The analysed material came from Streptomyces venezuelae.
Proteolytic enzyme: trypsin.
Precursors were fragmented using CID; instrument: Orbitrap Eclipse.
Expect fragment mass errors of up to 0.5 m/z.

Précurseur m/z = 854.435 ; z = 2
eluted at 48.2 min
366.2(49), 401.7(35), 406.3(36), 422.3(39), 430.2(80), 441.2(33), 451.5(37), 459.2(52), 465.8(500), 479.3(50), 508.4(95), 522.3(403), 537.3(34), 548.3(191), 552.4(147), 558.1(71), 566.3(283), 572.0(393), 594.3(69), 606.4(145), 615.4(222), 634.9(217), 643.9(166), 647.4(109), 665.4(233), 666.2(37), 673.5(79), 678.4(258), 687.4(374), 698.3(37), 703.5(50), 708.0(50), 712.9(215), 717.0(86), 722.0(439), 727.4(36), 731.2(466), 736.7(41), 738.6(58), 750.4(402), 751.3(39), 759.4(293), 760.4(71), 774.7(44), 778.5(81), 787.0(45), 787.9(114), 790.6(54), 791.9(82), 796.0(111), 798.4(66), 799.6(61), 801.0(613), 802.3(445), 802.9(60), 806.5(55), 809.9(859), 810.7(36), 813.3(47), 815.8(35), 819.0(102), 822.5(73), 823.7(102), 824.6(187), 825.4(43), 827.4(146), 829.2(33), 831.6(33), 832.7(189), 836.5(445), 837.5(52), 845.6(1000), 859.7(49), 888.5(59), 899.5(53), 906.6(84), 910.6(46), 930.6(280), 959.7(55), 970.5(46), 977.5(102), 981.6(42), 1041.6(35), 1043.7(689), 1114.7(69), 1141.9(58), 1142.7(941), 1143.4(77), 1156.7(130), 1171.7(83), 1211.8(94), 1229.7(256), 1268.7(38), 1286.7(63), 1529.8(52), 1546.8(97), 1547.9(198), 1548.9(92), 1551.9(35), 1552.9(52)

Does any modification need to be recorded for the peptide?
Yes, it bears a TMTpro tag on the N-terminus.

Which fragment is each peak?
prec-H2O(2+) 845.6, b9 1142.7, b15(2+) 809.9, b8 1043.7, b5 802.3, b8(2+) 522.3, b9(2+) 572.0, b12(2+) 687.4, b14(2+) 759.4, y7 566.3, b7 930.6, b10 1229.7, y8 665.4, b10(2+) 615.4, y7-H2O 548.3, b11(2+) 643.9, y8-H2O 647.4, y12 977.5, b10-H2O 1211.8, y11 906.6, y14 1171.7, y9 778.5, b3 594.3, b11 1286.7, y11-H2O 888.5, y6 479.3, a4 703.5, y5 422.3, b11-H2O 1268.7, b1 406.3, b2 537.3

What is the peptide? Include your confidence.
[TMTpro]-TMGHAGAIVSGSSGTA
Certainty: near certain, 99%
Alternatives: none found

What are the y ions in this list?
y5, y6, y7, y8, y9, y11, y12 and y14.